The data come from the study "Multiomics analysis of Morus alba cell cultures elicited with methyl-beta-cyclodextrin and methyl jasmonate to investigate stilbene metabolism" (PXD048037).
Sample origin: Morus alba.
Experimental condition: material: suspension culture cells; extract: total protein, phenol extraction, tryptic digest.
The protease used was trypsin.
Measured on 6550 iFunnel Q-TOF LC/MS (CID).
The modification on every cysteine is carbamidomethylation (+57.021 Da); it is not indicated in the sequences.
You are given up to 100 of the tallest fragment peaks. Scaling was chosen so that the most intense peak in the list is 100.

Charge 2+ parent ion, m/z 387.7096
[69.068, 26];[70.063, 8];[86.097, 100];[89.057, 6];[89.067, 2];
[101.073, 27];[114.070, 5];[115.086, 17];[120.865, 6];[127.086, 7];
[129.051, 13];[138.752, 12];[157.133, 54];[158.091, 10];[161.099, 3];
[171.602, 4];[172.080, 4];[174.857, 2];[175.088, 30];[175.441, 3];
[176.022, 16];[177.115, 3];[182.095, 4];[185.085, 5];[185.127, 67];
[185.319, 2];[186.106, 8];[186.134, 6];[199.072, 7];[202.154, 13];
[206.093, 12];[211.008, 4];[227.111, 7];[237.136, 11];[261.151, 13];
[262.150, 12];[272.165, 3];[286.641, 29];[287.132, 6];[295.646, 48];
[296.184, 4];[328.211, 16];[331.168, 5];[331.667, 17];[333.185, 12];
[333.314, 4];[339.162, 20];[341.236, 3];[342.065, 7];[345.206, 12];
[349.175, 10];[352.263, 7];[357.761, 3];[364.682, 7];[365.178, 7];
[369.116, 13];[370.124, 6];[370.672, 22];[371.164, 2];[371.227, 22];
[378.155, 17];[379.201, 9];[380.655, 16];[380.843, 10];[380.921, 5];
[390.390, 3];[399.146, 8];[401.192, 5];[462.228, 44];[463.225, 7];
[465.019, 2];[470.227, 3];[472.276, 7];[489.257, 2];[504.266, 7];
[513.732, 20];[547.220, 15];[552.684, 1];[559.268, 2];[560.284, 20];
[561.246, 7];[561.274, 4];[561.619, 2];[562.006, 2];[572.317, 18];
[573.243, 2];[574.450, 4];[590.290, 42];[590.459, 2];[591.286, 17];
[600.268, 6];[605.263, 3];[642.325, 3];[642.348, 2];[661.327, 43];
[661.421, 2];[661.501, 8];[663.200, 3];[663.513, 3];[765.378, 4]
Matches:
1. LAQEASR | 90%
Modified residues: none
Molecular formula: C31H55N11O12
Matched intensity: 40%
Backbone bonds with an ion: 5 of 6
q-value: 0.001
Observed mass: 773.405 Da
Order not fixed by the main ion series: S6-R7
Annotation: 86.097 = imm. L/I, 157.133 = a2, 158.091 = y1-NH3, 185.127 = b2, 262.150 = y2, 286.641 = y5-H2O++, 287.132 = y5-NH3++, 295.646 = y5++, 331.168 = y6++, 333.185 = y3, 379.201 = p-NH3++, 462.228 = y4, 590.290 = y5, 661.327 = y6